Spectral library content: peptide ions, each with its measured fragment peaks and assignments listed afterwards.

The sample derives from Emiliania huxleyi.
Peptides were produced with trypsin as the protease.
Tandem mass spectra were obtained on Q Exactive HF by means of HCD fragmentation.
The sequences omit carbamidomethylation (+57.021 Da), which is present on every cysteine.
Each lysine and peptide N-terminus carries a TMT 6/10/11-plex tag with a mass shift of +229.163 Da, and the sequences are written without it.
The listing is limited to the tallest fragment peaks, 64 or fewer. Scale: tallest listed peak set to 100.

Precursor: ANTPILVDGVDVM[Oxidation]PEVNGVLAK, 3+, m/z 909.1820
120.081 10
136.076 6
157.098 6 internal-GV
159.092 7
166.087 23
169.097 9
173.150 5
181.097 17 internal-TP-H2O
183.113 8
183.149 9 internal-PI-CO
185.165 12 internal-LV-CO
187.108 19 internal-VD-CO
188.160 6
199.108 34 internal-TP
211.108 6
211.145 7 internal-PI
213.160 7 internal-LV
215.103 17 internal-VD
226.119 15
227.103 68 internal-PE
230.171 85 cleaved tag
244.130 7
245.096 11 internal-M[Oxidation]P
248.181 10
254.114 9
271.141 11 internal-VNG
272.124 29 internal-VDG
273.213 6 a1
293.182 9
298.140 8
298.174 13
301.208 15 b1
307.179 18
310.140 8
325.187 12
326.171 24 internal-PEV
328.187 7 internal-LVD
362.138 7 internal-DVM[Oxidation]
363.721 10
374.139 8 internal-M[Oxidation]PE
376.276 100 y1
387.152 18 internal-DGVD
415.251 18 b2
420.264 28
440.214 8 internal-PEVN
447.313 84 y2
469.798 15
472.273 7
473.329 7
488.304 13 a3
498.288 10 b3-H2O
516.299 39 b3
560.398 79 y3
659.466 11 y4
698.441 14 a5
716.487 19 y5
726.435 80 b5
830.531 18 y6
839.520 55 b6
929.600 11 y7
938.589 22 b7
1053.616 12 b8
1110.638 6 b9
1155.696 13 y9
ID confidence: very high, 99%

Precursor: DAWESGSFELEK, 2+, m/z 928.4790
100.104 2
110.072 2
120.081 9 Imm-F
136.076 9
141.102 2
158.092 2
159.092 2 Imm-W
173.150 9
175.119 5
176.160 7
183.113 2
185.092 2
186.153 14
188.160 10
215.140 2
229.167 5
230.170 100 cleaved tag
233.279 2
240.099 1
247.197 7
248.181 13
273.213 24
301.208 2
301.244 3
315.260 2
327.674 2
329.239 2
331.255 2
343.255 4
344.194 2
345.197 63 b1
358.228 2
376.276 41 y1
376.288 2
388.239 22 a2
416.234 45 b2
430.250 2
433.298 2
447.314 2
488.274 1
505.318 12 y2
534.544 2
556.310 1
574.319 15 a3
602.314 14 b3
618.402 14 y3
703.361 2 a4
731.356 11 b4
744.452 2
747.446 1 y4
818.389 3 b5
875.408 2 b6
894.512 2 y5
934.451 2 a7
944.432 2 b7-H2O
962.443 3 b7
997.683 2
1038.569 2 y7
1107.585 2 y8-H2O
1125.595 3 y8
1393.235 2
1407.774 9
1440.719 2 y10
1538.491 2
ID confidence: very high, 99%

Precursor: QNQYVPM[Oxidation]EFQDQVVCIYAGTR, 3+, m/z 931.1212
115.087 6
116.071 7
120.081 37 Imm-F
133.043 7 Imm-C(cam)
136.076 53 Imm-Y
153.102 22
158.093 20 y1-NH3
169.134 17 internal-VP-CO
173.150 6
175.119 57 y1
181.061 6
181.097 46
183.113 7
188.160 7
197.129 13 internal-VP
213.087 8
226.083 11
227.067 11
230.171 65 cleaved tag
231.113 11
236.640 7
244.093 21 internal-QD
245.096 85 internal-PM[Oxidation]
245.153 6
246.128 14 internal-CI-CO
247.197 7
248.181 7
254.125 10
259.108 10
260.107 9 internal-VC
274.122 7 internal-CI
276.134 9 internal-FQ
276.167 12 y2
277.086 12 internal-M[Oxidation]E
310.140 26
330.234 9 a1
333.188 48 y3
346.143 10
354.141 6
355.125 9
358.229 38 b1
374.138 51 internal-PM[Oxidation]E
376.276 20
387.166 6
404.226 47 y4
444.278 6 a2
472.272 27 b2
489.299 19
493.213 7
521.207 12 internal-PM[Oxidation]EF
550.262 6 y5-NH3
567.289 49 y5
572.336 24 a3
600.331 100 b3
649.264 8 internal-PM[Oxidation]EFQ
680.373 13 y6
735.399 34 a4
763.394 81 b4
764.294 6 internal-PM[Oxidation]EFQD
834.468 16 a5
840.404 29 y7
862.463 72 b5
939.472 37 y8
1038.544 7 y9
ID confidence: very high, 99%

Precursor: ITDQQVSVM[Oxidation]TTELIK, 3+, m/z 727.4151
101.071 4 Imm-Q
120.081 16
136.076 4
159.092 5
166.086 8
167.082 6
169.097 3
169.134 5
173.150 3
175.119 9
183.113 3
185.092 10
186.153 4
188.160 4
197.129 4
227.103 6
230.170 61 cleaved tag
231.080 7 internal-M[Oxidation]T-H2O
231.098 4 internal-TE
240.098 4
248.181 9
249.091 5 internal-M[Oxidation]T
268.166 4
301.207 4
314.117 4
315.259 10 a1
329.239 6
331.255 4
343.209 6
343.254 24 b1
344.198 8
352.711 5
359.249 4 y1-NH3
369.211 7
375.272 5
376.276 100 y1
378.216 4
408.227 7
428.307 5
444.302 12 b2
457.761 4
471.314 3
472.298 6
489.360 51 y2
492.272 5
501.277 3
527.375 4
559.329 35 b3
576.356 9
585.381 4
600.310 6
602.444 22 y3
610.413 5
687.388 21 b4
704.415 5
714.424 10
731.487 8 y4
732.426 4
815.446 23 b5
832.534 4 y5
914.516 11 b6
983.536 10 b7-H2O
1001.547 5 b7
1082.605 4 b8-H2O
ID confidence: very high, 99%